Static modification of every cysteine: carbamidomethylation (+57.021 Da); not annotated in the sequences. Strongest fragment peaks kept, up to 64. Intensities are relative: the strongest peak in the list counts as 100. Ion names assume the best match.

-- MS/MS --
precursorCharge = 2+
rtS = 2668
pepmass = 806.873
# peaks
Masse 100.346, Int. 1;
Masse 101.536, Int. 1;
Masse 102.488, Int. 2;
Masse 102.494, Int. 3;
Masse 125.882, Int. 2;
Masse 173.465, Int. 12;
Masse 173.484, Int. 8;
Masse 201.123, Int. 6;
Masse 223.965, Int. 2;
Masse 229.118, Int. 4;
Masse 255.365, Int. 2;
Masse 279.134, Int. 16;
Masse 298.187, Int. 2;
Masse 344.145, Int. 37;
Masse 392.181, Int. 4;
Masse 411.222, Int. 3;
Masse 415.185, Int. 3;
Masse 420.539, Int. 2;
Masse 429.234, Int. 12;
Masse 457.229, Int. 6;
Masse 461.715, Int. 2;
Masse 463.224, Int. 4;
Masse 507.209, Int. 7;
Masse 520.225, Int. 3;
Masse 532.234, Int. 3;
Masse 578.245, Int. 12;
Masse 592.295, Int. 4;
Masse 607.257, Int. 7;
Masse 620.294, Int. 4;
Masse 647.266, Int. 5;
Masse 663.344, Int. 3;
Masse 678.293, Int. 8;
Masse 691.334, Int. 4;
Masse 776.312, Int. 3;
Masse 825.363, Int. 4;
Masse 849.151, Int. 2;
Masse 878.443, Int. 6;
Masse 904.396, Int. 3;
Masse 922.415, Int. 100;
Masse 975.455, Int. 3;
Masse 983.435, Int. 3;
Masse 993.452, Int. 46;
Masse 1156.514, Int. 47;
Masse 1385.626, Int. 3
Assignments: y4 = 520.225; y5 = 607.257; y6 = 678.293; y7 = 825.363; y8 = 922.415; y8++ = 461.715; y9 = 993.452; y10 = 1156.514; b2 = 229.118; b3 = 344.145; b4 = 457.229; b5 = 620.294; b6 = 691.334; y8-H2O = 904.396; a2 = 201.123; a4 = 429.234; a5 = 592.295; internal-DIY = 392.181; internal-DDIY = 507.209; internal-PFASED = 647.266
Peptide: LDDIYAPFASEDEK (confidence 99%)
Modified residues: none; Calculated monoisotopic mass: 1611.7304 Da; Bonds covered: 9 of 13; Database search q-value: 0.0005; Precursor neutral mass: 1611.731 Da; Residues whose order the peaks leave open: L1-D2, E11-K14

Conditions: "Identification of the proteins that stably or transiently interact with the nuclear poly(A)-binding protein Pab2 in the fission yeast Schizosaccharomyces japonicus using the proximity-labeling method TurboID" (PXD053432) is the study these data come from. Sample: Schizosaccharomyces japonicus. Sample details: material: vegetative cells; genotype: parental strain (untagged); treatment: no bait (parental control); extract: streptavidin enrichment of biotinylated proteins. Digestion of the proteins employed trypsin. Which instrument and fragmentation? Orbitrap Fusion and HCD.